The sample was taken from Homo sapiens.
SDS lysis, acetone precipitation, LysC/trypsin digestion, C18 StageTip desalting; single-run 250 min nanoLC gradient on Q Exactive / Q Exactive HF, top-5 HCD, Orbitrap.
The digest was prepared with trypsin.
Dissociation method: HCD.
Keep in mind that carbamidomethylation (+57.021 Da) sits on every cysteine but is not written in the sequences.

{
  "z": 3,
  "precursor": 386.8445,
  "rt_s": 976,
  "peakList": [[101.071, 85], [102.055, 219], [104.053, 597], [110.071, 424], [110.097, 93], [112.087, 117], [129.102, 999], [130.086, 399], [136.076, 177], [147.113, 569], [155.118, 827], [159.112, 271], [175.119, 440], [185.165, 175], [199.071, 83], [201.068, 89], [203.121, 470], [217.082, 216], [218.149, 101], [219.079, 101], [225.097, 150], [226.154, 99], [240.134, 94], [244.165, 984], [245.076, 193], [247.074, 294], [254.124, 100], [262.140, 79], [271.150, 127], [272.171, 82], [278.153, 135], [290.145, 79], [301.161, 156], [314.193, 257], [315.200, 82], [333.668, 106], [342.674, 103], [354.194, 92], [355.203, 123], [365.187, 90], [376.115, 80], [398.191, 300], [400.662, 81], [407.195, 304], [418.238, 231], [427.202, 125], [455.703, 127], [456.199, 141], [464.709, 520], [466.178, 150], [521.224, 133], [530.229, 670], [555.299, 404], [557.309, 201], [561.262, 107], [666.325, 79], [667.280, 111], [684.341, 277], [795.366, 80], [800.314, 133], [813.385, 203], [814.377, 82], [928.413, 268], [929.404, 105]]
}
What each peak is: 147.113 [y1]; 262.140 [y2]; 418.238 [y3]; 555.299 [y4]; 278.153 [y4(2+)]; 684.341 [y5]; 342.674 [y5(2+)]; 813.385 [y6]; 407.195 [y6(2+)]; 928.413 [y7]; 464.709 [y7(2+)]; 530.229 [y8(2+)]; 129.102 [y1-H2O]; 130.086 [y1-NH3]; 666.325 [y5-H2O]; 333.668 [y5-H2O(2+)]; 795.366 [y6-H2O]; 398.191 [y6-H2O(2+)]; 455.703 [y7-H2O(2+)]; 456.199 [y7-NH3(2+)]; 521.224 [y8-H2O(2+)]; 203.121 [a2]; 217.082 [int. DE-CO]; 219.079 [int. MD-CO]; 245.076 [int. DE]; 247.074 [int. MD]; 376.115 [int. MDE]; 102.055 [immonium E]; 104.053 [immonium M]; 110.071 [immonium H]; 112.087 [immonium R-NH3]
Likeliest peptide: VMDEEHRDK
P(correct): 99%
PTMs: none | Calculated monoisotopic mass: 1157.5135 Da | Explained intensity: 60% | Bond coverage: 8 of 8 | Protein match: WD repeat-containing protein 46 (WDR46, O15213) | Residues: 572-580 | Precursor neutral mass: 1157.512 Da | Stretches of unproven order: none